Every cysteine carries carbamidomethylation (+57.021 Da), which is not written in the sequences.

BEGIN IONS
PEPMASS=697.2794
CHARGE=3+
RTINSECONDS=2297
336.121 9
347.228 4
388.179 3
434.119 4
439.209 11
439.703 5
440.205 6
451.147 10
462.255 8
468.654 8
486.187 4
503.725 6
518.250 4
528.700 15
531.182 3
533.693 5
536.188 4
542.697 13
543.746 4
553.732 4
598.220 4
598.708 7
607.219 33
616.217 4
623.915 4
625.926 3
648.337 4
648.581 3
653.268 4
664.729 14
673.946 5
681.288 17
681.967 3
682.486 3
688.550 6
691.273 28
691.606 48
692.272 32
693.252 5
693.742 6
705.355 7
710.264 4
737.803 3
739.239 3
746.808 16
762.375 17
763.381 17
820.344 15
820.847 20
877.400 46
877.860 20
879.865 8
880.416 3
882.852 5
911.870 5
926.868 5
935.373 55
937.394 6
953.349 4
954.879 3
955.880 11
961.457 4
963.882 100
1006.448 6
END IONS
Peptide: YGDDFMHSMEN(deam)GGWDLSK (high, 99%)
PTMs: deamidation on N11
Elemental formula: C90H124N22O32S2
Precursor mass error: -1.4 ppm
Explained intensity: 72%
Neutral mass: 2088.816 Da
Residues whose order the peaks leave open: H7-S8, L16-K18
Peak annotations:
- y17²⁺, 963.882
- y16²⁺, 935.373
- p-NH3³⁺, 691.606
- y8, 877.400
- b10²⁺, 607.219
- p-H2O³⁺, 691.273
- y14²⁺ 13C, 820.847
- y15²⁺, 877.860
- y12²⁺, 681.288
- y7, 762.375
- y13²⁺, 746.808
- y14²⁺, 820.344
- b11²⁺, 664.729
- b9²⁺, 542.697
- y8²⁺, 439.209
- b4, 451.147
- b3, 336.121
- y4, 462.255
- y6, 705.355
- y9²⁺, 503.725
- y9, 1006.448
- y16-NH3²⁺, 926.868
- b12²⁺, 693.252
- b9-H2O²⁺, 533.693
- y3, 347.228
- b5, 598.220
- y16³⁺, 623.915
- y5, 648.337
- b8, 953.349
- y17-H2O²⁺, 954.879
- y13-H2O²⁺, 737.803

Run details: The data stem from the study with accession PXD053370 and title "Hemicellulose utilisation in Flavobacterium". The sample originates from Flavobacterium sp. F52. Sample conditions: material: whole cells; medium: minimal A medium with glucose. Cleavage enzyme: trypsin. The instrument in this experiment was Orbitrap Fusion.